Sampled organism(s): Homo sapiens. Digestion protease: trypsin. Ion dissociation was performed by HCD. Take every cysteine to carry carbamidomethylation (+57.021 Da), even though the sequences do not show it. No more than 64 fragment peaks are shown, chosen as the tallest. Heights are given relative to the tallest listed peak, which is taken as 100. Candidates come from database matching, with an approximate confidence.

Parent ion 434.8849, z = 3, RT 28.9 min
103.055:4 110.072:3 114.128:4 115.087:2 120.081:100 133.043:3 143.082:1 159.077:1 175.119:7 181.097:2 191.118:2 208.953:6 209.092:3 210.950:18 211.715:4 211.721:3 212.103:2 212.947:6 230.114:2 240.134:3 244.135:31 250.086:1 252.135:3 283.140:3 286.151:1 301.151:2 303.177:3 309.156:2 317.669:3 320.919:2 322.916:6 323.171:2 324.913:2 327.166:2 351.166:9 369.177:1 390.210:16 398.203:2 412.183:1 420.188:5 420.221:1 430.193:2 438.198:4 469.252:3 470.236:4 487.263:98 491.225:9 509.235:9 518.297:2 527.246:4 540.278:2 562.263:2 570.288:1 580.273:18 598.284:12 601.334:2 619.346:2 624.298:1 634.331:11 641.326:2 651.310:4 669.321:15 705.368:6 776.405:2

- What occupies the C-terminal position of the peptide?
  Arginine, i.e. R.

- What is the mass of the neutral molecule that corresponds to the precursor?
  The m/z less the proton mass (1.00728), all multiplied by 3, is 1301.633 Da.

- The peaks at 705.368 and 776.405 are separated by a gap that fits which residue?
  The gap is 71.037, which matches alanine (A), residue mass 71.037.

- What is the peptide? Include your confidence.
  EPAASAAAFPSQR (99%)

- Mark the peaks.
  y1 +R 175.119
y2 +Q 303.177
y3 +S 390.210
y4 +P 487.263
y4 2+ 244.135
y5 +F 634.331
y5 2+ 317.669
y6 +A 705.368
y7 +A 776.405
b4 369.177
b6 +SA 527.246
b7 +A 598.284
b8 +A 669.321
y2-NH3 286.151
y4-H2O 469.252
y4-NH3 470.236
y5-NH3 2+ 309.156
b2-H2O 209.092
b4-H2O 351.166
b5-H2O 438.198
b6-H2O 509.235
b7-H2O 580.273
b8-H2O 651.310
a7 570.288
a8 641.326
internal AA-CO 115.087
internal AA 143.082
internal AS 159.077
internal AAS-H2O 212.103
internal AAS 230.114
internal PAA 240.134
internal AASA 301.151
internal PAAS 327.166
internal PAASA 398.203
immonium F 120.081

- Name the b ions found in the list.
  b4, b6, b7 and b8.

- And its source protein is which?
  Zinc finger protein 281 (ZNF281, Q9Y2X9), residues 103 to 115.